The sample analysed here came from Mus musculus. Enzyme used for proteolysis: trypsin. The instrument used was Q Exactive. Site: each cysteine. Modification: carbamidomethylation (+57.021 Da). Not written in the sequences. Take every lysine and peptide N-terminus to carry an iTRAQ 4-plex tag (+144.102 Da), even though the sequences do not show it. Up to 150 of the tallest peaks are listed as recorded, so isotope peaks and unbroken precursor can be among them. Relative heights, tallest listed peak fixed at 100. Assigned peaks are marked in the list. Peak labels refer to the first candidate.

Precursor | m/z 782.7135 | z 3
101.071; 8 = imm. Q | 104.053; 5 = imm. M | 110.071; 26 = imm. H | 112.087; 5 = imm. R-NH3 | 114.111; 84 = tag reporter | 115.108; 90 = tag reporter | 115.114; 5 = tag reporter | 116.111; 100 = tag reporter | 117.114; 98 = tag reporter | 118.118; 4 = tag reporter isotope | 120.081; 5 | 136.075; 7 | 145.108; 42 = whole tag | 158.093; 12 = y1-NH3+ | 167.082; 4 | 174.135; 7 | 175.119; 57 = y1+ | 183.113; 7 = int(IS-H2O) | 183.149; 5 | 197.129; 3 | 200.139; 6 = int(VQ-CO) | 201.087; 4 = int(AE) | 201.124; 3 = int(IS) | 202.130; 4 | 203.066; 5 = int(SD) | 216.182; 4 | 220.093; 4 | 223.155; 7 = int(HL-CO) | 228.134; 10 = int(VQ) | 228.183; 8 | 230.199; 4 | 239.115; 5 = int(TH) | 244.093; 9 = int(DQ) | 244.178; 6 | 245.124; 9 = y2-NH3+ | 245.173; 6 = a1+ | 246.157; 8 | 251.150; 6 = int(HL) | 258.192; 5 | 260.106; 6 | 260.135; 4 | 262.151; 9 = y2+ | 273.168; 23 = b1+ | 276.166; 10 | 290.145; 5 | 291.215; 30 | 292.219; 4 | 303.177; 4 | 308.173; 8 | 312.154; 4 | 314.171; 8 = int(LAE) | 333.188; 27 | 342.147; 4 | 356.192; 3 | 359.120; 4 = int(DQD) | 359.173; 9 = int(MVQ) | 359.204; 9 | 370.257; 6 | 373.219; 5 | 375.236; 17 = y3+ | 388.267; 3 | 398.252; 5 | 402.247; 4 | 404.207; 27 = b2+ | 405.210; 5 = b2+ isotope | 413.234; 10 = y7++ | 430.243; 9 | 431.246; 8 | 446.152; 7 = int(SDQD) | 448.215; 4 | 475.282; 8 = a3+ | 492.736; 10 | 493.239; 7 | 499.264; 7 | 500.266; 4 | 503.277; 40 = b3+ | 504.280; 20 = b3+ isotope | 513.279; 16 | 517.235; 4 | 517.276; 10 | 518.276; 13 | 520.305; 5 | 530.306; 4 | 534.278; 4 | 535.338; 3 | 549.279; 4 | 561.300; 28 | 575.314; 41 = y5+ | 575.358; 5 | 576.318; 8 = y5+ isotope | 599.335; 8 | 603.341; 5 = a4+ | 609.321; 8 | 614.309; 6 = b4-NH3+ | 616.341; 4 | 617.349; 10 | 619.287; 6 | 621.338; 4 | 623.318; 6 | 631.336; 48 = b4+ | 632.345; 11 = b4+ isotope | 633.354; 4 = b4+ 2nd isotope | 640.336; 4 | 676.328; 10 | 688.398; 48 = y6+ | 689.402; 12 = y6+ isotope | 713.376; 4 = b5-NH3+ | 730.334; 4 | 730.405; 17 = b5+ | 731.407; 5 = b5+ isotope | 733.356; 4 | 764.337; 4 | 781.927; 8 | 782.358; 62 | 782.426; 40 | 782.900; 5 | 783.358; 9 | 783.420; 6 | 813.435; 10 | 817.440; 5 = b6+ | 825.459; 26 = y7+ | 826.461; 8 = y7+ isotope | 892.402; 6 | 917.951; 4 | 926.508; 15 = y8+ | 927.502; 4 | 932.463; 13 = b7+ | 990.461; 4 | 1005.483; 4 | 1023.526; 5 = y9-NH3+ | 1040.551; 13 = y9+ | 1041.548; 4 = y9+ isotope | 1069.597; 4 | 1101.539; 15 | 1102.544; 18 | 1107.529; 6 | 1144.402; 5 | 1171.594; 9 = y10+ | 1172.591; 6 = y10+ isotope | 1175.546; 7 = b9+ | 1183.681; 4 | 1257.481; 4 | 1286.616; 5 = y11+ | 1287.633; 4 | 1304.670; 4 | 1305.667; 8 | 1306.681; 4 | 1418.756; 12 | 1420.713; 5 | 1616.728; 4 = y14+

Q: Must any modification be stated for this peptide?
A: No, none.

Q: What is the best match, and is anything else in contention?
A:
1. QMVQVSDQDMNTHLAEISR (prob. 99%)

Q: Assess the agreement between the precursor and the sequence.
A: The theoretical m/z is 782.7148, which gives an error of -1.7 ppm.